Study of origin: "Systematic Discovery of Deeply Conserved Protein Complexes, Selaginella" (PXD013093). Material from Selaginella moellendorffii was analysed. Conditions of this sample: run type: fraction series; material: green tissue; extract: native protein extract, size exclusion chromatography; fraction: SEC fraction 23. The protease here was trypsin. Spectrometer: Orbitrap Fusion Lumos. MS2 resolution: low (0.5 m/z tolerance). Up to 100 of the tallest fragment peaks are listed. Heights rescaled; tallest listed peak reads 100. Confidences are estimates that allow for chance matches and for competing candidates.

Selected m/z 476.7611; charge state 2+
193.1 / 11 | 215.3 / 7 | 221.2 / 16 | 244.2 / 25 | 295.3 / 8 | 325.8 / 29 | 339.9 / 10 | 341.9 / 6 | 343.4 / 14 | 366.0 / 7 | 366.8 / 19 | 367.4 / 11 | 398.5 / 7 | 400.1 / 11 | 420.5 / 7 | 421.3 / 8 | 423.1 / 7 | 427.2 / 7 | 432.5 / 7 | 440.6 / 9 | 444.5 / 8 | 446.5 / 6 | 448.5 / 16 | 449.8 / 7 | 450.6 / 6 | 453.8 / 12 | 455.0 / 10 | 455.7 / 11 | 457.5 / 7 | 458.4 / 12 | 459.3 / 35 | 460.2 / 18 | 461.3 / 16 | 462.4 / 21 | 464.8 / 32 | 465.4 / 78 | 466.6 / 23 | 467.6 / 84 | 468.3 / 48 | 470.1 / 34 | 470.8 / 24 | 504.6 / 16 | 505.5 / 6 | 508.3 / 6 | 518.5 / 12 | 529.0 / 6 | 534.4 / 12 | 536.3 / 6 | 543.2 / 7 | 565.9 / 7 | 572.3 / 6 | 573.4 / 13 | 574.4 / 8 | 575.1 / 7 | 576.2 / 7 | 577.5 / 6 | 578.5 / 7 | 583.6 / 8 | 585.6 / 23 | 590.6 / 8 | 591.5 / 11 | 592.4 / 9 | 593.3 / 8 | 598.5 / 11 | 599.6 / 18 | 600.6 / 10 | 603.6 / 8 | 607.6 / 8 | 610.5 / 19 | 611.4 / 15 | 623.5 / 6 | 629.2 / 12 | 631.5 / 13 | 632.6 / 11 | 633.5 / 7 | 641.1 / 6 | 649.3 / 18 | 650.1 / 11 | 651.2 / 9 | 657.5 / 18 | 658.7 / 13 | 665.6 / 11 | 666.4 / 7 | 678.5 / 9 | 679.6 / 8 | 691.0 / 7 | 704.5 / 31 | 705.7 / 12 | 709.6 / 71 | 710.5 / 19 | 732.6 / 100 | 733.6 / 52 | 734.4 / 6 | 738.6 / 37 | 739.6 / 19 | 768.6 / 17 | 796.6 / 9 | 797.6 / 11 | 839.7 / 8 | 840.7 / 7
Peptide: GYFELVPK
Probability correct: 95%
Modifications: none
Chemical formula: C47H69N9O12
Monoisotopic mass: 951.5066 Da
Error: +1.1 ppm
Share of listed intensity explained: 28%
Backbone bonds with an ion: 5 of 7
Precursor neutral mass: 951.508 Da
Residues whose order the peaks leave open: E4-L5, P7-K8
Fragment matches: 221.2 -> b2; 244.2 -> y2; 343.4 -> y3; 448.5 -> y7++; 467.6 -> p-H2O++; 585.6 -> y5; 610.5 -> b5; 709.6 -> b6; 710.5 -> b6 M+1; 732.6 -> y6; 733.6 -> y6 M+1